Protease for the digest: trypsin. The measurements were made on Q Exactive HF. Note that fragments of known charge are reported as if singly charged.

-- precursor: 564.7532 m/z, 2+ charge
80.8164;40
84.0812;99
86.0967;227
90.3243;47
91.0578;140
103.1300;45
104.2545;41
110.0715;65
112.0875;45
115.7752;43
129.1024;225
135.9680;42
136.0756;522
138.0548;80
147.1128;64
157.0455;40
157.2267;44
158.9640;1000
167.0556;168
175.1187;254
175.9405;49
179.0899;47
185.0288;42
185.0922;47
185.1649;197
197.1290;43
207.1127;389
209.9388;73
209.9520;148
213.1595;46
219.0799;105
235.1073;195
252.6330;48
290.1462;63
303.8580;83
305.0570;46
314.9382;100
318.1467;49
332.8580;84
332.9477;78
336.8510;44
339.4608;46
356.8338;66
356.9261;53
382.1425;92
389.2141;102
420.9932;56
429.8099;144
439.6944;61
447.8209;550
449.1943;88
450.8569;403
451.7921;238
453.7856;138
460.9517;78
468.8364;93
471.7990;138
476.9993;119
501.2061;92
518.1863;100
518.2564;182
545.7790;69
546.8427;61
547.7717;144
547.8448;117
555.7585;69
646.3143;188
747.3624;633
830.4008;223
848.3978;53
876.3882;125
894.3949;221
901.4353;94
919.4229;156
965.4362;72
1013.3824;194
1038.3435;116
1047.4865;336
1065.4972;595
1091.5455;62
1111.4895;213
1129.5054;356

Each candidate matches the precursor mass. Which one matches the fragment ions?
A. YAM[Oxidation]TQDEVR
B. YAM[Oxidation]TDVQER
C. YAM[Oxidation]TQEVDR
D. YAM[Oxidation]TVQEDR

The answer is YAM[Oxidation]TQEVDR, option C.

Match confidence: confident, 99%
Assigned peaks: imm(R-NH3) 112.0875, imm(Y) 136.0756, y_1+ 175.1187, a_2+ 207.1127, b_2+ 235.1073, y_2+ 290.1462, b_3-CH4SO+ 318.1467, b_3+ 382.1425, y_3+ 389.2141, y_4+ 518.2564, y_5+ 646.3143, y_6+ 747.3624, y_7-CH4SO+ 830.4008, y_7-H2O+ 876.3882, y_7+ 894.3949, y_8-CH4SO+ 901.4353, y_8+ 965.4362